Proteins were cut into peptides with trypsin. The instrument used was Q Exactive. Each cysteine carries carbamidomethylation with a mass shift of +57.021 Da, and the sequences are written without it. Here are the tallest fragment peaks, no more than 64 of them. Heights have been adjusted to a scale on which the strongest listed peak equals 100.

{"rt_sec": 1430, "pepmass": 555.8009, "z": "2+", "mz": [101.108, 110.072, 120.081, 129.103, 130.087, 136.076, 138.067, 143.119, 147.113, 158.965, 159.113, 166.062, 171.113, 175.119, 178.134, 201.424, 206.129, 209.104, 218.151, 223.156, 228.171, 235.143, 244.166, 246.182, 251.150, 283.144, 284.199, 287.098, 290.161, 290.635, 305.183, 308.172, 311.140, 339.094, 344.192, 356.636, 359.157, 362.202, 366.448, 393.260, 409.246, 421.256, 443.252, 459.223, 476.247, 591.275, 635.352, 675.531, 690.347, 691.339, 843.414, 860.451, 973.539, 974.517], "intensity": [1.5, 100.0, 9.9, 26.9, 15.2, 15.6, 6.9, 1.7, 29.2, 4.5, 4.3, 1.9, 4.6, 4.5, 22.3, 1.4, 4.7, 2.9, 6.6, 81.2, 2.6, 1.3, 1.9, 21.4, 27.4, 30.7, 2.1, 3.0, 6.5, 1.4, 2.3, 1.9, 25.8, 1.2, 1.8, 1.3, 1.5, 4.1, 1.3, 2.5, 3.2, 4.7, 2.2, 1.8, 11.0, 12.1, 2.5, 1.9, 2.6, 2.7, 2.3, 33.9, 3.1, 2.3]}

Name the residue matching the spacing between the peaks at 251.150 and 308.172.
The match is glycine (G): gap 57.022, residue mass 57.021.

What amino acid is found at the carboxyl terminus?
Lysine [K].

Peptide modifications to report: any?
None.

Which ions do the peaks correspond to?
101.108 = K immonium; 110.072 = H immonium; 129.103 = y1-H2O; 130.087 = y1-NH3; 143.119 = internal-IG-CO; 147.113 = y1; 171.113 = internal-IG; 218.151 = y2; 223.156 = a2; 251.150 = b2; 284.199 = internal-IGL; 287.098 = internal-DNG; 290.161 = b3-H2O; 305.183 = y3; 308.172 = b3; 344.192 = y4-H2O; 362.202 = y4; 393.260 = a4; 421.256 = b4; 459.223 = y5-NH3; 476.247 = y5; 591.275 = y6; 635.352 = b6; 690.347 = y7; 843.414 = y9-NH3; 860.451 = y9; 973.539 = y10

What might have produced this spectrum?
HIGLVDNGSAK
How sure: 99%

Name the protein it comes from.
site-specific DNA-methyltransferase (adenine-specific) (FUT82_04670, A0AAE6IS60, Treponema phagedenis), residues 548 to 558; it is shared, with other genes numbering 3.